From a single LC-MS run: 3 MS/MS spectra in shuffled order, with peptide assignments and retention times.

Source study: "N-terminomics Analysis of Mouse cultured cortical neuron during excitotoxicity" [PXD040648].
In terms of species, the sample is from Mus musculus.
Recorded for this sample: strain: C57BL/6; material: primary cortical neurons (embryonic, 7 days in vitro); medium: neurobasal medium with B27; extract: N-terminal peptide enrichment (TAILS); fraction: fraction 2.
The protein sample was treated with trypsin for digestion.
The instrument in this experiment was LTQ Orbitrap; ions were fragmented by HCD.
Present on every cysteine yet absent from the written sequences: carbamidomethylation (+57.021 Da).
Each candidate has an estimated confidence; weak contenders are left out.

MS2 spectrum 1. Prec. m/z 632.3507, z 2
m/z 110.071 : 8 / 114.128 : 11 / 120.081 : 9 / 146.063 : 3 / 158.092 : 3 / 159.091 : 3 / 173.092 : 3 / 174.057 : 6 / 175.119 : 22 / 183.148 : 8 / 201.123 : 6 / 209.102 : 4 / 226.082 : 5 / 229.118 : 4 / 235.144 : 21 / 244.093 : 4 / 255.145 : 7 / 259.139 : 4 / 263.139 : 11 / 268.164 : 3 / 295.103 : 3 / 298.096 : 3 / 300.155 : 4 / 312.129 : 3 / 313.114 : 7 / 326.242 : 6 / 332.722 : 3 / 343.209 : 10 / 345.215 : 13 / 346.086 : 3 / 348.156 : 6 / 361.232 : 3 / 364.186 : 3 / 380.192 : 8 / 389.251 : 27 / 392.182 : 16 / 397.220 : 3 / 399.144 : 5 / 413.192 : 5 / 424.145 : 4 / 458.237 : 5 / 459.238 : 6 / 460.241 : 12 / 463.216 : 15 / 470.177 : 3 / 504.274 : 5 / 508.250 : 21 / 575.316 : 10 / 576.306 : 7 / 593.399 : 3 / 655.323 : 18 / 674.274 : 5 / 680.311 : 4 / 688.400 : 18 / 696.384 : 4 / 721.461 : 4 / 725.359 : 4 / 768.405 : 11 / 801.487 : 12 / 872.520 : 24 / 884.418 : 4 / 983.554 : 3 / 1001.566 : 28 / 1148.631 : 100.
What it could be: {"[+28.0313]-SFEALLADLTR": "90%"}
Fragment assignments: 120.081: imm. F | 158.092: y1-NH3+ | 175.119: y1+ | 201.123: DL-CO internal | 229.118: DL internal | 235.144: a2+ | 259.139: y2-NH3+ | 263.139: b2+ | 300.155: LAD internal | 348.156: FEA internal | 364.186: a3+ | 389.251: y3+ | 392.182: b3+ | 463.216: b4+ | 504.274: y4+ | 575.316: y5+ | 576.306: b5+ | 688.400: y6+ | 801.487: y7+ | 872.520: y8+ | 983.554: y9-H2O+ | 1001.566: y9+ | 1148.631: y10+
tR = 109.1 min

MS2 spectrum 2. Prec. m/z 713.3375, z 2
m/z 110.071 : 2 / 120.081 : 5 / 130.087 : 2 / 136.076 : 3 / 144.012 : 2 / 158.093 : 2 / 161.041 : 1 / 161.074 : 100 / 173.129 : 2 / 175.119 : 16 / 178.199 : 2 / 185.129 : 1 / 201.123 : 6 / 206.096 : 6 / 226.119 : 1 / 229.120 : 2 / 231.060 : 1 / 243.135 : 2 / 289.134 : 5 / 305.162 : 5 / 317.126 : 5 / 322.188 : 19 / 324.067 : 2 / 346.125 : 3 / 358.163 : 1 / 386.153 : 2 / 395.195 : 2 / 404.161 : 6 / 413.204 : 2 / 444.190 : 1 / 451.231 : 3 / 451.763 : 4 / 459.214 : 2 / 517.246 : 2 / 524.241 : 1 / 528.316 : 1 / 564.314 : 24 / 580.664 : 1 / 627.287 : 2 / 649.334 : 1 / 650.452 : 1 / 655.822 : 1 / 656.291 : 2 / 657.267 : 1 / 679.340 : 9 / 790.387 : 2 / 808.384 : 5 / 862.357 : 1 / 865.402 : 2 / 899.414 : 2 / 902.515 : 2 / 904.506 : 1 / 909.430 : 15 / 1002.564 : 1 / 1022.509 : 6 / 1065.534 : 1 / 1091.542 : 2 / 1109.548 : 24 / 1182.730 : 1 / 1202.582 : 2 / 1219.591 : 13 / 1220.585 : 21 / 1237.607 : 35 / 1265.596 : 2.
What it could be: {"[+28.0313]-CQSLTEDLEFR": "90%"}
Fragment assignments: 120.081: imm. F | 158.093: y1-NH3+ | 161.074: a1+ | 173.129: SL-CO internal | 175.119: y1+ | 201.123: SL internal | 229.120: DL internal | 243.135: LE internal | 289.134: a2+ | 305.162: y2-NH3+ | 317.126: b2+ | 322.188: y2+ | 346.125: TED internal | 358.163: EDL internal | 386.153: b3-H2O+ | 404.161: b3+ | 451.231: y3+ | 517.246: b4+ | 564.314: y4+ | 679.340: y5+ | 808.384: y6+ | 862.357: b7+ | 909.430: y7+ | 1022.509: y8+ | 1091.542: y9-H2O+ | 1109.548: y9+ | 1219.591: y10-H2O+ | 1220.585: y10-NH3+ | 1237.607: y10+
tR = 79.0 min

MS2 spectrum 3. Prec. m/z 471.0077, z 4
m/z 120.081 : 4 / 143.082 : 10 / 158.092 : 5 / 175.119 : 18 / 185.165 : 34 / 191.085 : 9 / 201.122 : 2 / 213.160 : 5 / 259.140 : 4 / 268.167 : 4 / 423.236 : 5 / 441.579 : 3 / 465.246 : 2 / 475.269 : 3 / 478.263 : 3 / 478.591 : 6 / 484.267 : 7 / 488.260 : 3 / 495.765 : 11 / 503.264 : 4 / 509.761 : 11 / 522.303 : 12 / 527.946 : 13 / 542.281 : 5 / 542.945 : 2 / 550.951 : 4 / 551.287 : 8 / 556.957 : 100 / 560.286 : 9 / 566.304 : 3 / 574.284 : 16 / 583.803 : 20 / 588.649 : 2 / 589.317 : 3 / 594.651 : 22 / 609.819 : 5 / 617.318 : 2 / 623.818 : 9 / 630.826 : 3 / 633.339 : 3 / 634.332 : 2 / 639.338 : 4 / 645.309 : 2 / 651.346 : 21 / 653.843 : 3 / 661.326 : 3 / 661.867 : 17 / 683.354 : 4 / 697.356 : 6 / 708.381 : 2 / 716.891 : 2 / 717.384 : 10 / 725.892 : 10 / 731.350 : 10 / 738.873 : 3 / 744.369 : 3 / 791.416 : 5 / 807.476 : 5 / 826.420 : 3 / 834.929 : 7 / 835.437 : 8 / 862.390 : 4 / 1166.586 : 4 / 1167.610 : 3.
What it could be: {"VISMQK[+28.0313]GGNMK[+28.0313]EVFTR": "90%"}
Fragment assignments: 120.081: imm. F | 158.092: y1-NH3+ | 175.119: y1+ | 185.165: a2+ | 201.122: IS internal | 213.160: b2+ | 259.140: y2-NH3+ | 423.236: y3+ | 441.579: y11+++ | 484.267: y12+++ | 503.264: SMQK[+28.0313] internal | 522.303: y4+ | 527.946: y13+++ | 556.957: y14+++ | 583.803: y10++ | 594.651: y15+++ | 633.339: y5-H2O+ | 651.346: y5+ | 661.867: y11++ | 716.891: y12-H2O++ | 717.384: y12-NH3++ | 725.892: y12++ | 791.416: y13++ | 807.476: y6+ | 826.420: y14-NH3++ | 834.929: y14++ | 835.437: y14++ isotope
tR = 49.4 min